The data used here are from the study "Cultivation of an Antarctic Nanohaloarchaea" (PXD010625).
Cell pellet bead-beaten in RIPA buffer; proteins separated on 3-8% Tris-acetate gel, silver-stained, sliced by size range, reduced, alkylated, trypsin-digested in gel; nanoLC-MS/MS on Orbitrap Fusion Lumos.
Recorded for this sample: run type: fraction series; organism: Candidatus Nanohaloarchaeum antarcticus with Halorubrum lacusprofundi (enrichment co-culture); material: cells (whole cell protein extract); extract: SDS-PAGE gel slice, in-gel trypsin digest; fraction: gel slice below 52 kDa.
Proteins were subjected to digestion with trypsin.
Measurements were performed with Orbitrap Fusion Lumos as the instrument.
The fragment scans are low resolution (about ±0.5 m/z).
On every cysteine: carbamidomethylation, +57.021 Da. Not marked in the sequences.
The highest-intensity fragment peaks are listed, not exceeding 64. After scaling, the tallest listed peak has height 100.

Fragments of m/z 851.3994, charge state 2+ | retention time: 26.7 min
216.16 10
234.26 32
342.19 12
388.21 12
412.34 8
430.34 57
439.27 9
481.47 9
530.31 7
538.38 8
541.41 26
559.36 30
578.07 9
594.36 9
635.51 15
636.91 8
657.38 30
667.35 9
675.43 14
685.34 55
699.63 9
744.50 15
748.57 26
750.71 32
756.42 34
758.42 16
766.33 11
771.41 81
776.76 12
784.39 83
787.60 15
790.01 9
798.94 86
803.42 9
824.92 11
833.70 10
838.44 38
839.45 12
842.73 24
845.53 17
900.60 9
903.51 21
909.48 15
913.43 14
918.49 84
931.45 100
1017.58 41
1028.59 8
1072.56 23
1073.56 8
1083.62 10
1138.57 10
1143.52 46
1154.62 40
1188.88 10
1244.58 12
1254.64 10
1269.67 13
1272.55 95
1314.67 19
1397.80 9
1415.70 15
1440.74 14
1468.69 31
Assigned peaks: 216.16 [b3]; 234.26 [y2]; 388.21 [b5]; 412.34 [y4-H2O]; 430.34 [y4]; 530.31 [b6-H2O]; 541.41 [y5-H2O]; 559.36 [y5]; 578.07 [y10(2+)]; 636.91 [b12(2+)]; 667.35 [b7-H2O]; 685.34 [b7]; 766.33 [b8-H2O]; 771.41 [y7]; 784.39 [b8]; 787.60 [y14(2+)]; 842.73 [p-H2O(2+)]; 913.43 [b9-H2O]; 918.49 [y8]; 931.45 [b9]; 1017.58 [y9]; 1028.59 [b10]; 1143.52 [b11]; 1154.62 [y10]; 1244.58 [a12]; 1254.64 [b12-H2O]; 1272.55 [b12]; 1314.67 [y11]; 1415.70 [y12]; 1440.74 [a14]; 1468.69 [b14]
What it could be:
* GASATCHVFPDEPVSK (prob. 0.99)
Formula: C73H112N20O25S; Calculated mass: 1700.7828 Da; Precursor mass error: +0.8 ppm; Explained intensity: 64%; Measured neutral mass: 1700.784 Da